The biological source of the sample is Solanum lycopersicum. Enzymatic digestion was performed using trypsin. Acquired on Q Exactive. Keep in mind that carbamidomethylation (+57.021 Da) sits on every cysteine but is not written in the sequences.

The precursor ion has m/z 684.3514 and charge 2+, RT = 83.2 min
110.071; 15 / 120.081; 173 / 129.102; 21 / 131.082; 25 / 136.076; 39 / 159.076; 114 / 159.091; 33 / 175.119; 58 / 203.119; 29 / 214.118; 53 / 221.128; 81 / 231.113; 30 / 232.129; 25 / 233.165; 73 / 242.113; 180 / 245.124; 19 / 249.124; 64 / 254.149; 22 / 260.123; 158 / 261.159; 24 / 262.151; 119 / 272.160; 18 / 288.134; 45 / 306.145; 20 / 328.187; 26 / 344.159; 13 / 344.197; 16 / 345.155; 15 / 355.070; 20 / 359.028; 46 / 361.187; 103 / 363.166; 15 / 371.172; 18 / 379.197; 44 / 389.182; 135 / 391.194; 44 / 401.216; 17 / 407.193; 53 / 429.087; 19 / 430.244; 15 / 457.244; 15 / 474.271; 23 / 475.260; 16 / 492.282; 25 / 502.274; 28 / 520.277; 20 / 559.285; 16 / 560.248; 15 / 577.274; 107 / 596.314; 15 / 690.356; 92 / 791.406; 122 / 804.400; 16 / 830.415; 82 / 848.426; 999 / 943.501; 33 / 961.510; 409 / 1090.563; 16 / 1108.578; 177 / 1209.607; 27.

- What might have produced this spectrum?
  #1 TGTFIGTLWESR	99%

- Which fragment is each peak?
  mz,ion
120.08,immonium F
131.08,a2
159.08,b2
159.09,immonium W
175.12,y1
221.13,internal TF-CO
231.11,internal TF-H2O
232.13,a3
233.17,internal FI-CO
242.11,b3-H2O
245.12,y2-NH3
249.12,internal TF
254.15,internal IGT-H2O
260.12,b3
261.16,internal FI
262.15,y2
272.16,internal IGT
288.13,internal GTF-H2O
306.15,internal GTF
379.20,a4
389.18,b4-H2O
391.19,y3
401.22,internal TLW
407.19,b4
492.28,a5
520.28,b5
559.29,b6-H2O
560.25,y4-NH3
577.27,y4
596.31,y10-H2O++
690.36,y5
791.41,y6
830.42,y7-H2O
848.43,y7
943.50,y8-H2O
961.51,y8
1090.56,y9-H2O
1108.58,y9

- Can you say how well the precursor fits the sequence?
  Calc. m/z 684.3513, error +0.1 ppm.

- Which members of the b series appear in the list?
  b2, b3, b4 and b5.

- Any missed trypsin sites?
  It has none.

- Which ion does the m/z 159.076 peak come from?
  The peak at m/z 159.076 is b2: the first 2 residues (TG), charge 1+.